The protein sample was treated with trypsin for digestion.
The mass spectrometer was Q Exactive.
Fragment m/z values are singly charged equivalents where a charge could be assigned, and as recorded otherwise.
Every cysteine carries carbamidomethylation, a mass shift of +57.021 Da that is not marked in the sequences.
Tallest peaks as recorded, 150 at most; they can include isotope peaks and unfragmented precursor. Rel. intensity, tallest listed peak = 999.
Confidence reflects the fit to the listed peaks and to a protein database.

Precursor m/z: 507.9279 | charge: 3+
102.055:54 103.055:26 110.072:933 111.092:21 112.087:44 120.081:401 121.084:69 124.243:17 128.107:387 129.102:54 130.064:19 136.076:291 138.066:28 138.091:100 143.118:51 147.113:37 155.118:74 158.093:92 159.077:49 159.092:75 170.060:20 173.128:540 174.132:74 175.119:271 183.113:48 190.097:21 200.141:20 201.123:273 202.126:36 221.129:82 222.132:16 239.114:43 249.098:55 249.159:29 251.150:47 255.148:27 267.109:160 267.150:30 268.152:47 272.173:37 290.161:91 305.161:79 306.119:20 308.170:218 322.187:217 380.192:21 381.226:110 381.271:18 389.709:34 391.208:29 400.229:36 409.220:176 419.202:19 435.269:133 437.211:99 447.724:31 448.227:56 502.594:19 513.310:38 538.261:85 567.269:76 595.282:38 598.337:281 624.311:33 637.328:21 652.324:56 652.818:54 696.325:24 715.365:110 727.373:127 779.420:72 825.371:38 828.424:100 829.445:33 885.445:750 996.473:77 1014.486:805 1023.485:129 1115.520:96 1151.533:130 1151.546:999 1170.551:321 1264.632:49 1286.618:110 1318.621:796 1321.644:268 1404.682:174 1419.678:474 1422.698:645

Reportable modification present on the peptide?
The answer is no.

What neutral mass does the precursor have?
In daltons, 1520.762, from (m/z − 1.00728) × 3.

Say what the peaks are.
{"175.119": "y1", "322.187": "y2", "435.269": "y3", "598.337": "y4", "727.373": "y5", "828.424": "y6", "885.445": "y7", "1014.486": "y8", "1151.546": "y9", "1264.632": "y10", "1321.644": "y11", "1422.698": "y12", "201.123": "b2", "637.328": "b6", "158.093": "y1-NH3", "305.161": "y2-NH3", "996.473": "y8-H2O", "567.269": "y9-H2O++", "624.311": "y10-NH3++", "652.324": "y11-H2O++", "652.818": "y11-NH3++", "1404.682": "y12-H2O", "183.113": "b2-H2O", "173.128": "a2", "159.077": "int(TG)", "239.114": "int(HE-CO)", "249.098": "int(HE-H2O)", "251.150": "int(LH)", "267.109": "int(HE)", "308.170": "int(GLH)", "380.192": "int(LHE)", "409.220": "int(TGLH)", "437.211": "int(GLHE)", "102.055": "imm E", "110.072": "imm H", "112.087": "imm R-NH3", "120.081": "imm F", "136.076": "imm Y", "121.084": "imm F isotope", "174.132": "a2 isotope", "202.126": "b2 isotope"}

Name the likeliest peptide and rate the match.
VTGLHEGTEYIFR
Confidence: firm
Next best: none close

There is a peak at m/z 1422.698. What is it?
The signal at m/z 1422.698 corresponds to y12, namely the last 12 residues (TGLHEGTEYIFR), charge 1+.

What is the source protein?
Titin isoform X1 (ttn.1, A0AC58GHJ4), residues 14460 to 14472.